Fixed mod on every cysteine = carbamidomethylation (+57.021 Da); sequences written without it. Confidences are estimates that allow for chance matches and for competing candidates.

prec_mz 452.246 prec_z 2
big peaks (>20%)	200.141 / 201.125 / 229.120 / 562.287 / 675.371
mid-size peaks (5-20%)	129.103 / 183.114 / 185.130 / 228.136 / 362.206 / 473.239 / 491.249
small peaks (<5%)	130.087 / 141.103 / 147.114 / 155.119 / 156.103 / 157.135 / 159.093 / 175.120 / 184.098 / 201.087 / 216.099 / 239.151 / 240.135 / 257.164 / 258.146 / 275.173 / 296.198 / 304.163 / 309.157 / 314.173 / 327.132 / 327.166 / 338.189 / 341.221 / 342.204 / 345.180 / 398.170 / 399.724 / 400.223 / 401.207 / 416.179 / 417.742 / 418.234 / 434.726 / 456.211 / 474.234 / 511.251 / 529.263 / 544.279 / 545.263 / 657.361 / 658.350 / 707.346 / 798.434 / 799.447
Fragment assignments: y1 +K at 147.114, y2 +Q at 275.173, y3 +S at 362.206, y4 +E at 491.249, y5 +A at 562.287, y6 +L at 675.371, y6++ at 338.189, b2 +N[Deamidated]I at 229.120, b3 +L at 342.204, y1-H2O at 129.103, y1-NH3 at 130.087, y2-H2O at 257.164, y2-NH3 at 258.146, y3-NH3 at 345.180, y4-H2O at 473.239, y5-H2O at 544.279, y5-NH3 at 545.263, y6-H2O at 657.361, y6-NH3 at 658.350, a2 at 201.125, int LA-CO at 157.135, int LA at 185.130, int AE at 201.087, int SQ at 216.099, int LAE at 314.173, int LAES at 401.207, int AESQ at 416.179
First choice: N[Deamidated]ILAESQK (confident)
Mods: deamidation on N1
Share of listed intensity explained: 81%
Bond coverage: 6 of 7
Taxon: Homo sapiens
Stretches of unproven order: N1-I2

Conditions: Organism: Homo sapiens. Proteins were subjected to digestion with trypsin. Fragmentation technique: HCD.